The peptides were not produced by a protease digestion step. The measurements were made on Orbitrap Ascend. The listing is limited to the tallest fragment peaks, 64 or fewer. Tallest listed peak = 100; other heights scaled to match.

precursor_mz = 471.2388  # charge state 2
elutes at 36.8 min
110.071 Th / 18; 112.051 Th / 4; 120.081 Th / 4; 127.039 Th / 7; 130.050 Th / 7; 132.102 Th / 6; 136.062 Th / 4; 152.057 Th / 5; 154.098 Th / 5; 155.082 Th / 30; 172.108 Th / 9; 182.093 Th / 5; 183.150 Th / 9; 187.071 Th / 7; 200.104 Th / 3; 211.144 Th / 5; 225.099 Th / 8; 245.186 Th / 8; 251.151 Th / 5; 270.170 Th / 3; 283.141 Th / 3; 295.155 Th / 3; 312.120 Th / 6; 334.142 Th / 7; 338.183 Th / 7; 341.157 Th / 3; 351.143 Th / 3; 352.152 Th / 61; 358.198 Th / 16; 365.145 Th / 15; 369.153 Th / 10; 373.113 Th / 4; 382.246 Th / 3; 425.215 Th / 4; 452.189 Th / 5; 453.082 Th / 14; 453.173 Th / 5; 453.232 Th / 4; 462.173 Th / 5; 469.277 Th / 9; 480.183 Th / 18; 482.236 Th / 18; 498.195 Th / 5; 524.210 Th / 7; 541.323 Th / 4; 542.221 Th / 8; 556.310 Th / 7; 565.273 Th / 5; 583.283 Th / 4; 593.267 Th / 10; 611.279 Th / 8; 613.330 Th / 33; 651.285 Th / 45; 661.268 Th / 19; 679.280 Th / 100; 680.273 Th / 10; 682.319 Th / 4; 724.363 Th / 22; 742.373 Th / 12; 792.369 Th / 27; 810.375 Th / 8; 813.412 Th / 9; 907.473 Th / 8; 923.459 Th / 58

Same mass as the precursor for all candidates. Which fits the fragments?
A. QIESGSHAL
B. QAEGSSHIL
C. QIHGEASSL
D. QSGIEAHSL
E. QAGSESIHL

It is B, QAEGSSHIL.

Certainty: 99%
Peak labels: b7-H2O (679.28); y6 (613.33); b8-H2O (792.37); y7-H2O (724.36); H immonium (110.07); y7 (742.37); GSSH internal (369.15); a2 (172.11); y8 (813.41); y4 (469.28); b8 (810.38); b6-H2O (542.22); y2 (245.19); SHI internal (338.18); y5 (556.31); y1 (132.10); b3-NH3 (312.12); b2-H2O (182.09); SSHI internal (425.22); y3 (382.25); b2 (200.10)